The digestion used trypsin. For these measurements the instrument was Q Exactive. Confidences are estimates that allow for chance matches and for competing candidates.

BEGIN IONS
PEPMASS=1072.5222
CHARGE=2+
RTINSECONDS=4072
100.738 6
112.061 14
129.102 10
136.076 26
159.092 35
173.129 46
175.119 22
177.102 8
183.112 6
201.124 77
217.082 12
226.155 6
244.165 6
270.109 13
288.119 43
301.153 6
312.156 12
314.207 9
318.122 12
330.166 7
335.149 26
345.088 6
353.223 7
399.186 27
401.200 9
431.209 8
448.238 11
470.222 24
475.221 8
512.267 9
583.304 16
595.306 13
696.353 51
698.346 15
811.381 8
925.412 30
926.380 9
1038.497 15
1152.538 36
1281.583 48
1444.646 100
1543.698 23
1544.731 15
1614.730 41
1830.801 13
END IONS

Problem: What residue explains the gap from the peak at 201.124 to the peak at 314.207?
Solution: Difference 113.083, in line with leucine or isoleucine (L/I) (residue mass 113.084).

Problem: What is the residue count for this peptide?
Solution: Residues: 18.

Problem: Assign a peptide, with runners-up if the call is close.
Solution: SIISEAVYENLNDTFIC(cam)R, 0.99

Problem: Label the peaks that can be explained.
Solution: Y immonium (136.076) | a_2 (173.129) | y_1 (175.119) | b_2-H2O (183.112) | b_2 (201.124) | int(SE) (217.082) | int(SEA-H2O) (270.109) | int(SEA) (288.119) | int(ISE-H2O) (312.156) | b_3 (314.207) | y_2-NH3 (318.122) | int(ISE) (330.166) | y_2 (335.149) | int(ISEA) (401.200) | y_3-NH3 (431.209) | y_3 (448.238) | b_5-H2O (512.267) | b_6-H2O (583.304) | y_4 (595.306) | y_5 (696.353) | y_6 (811.381) | y_7 (925.412) | y_8 (1038.497) | y_9 (1152.538) | y_10 (1281.583) | y_11 (1444.646) | y_12 (1543.698) | y_13 (1614.730) | y_15 (1830.801)

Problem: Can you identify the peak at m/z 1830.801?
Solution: mz=1830.801; ion=y_15; description=the last 15 residues (SEAVYENLNDTFICR), charge 1+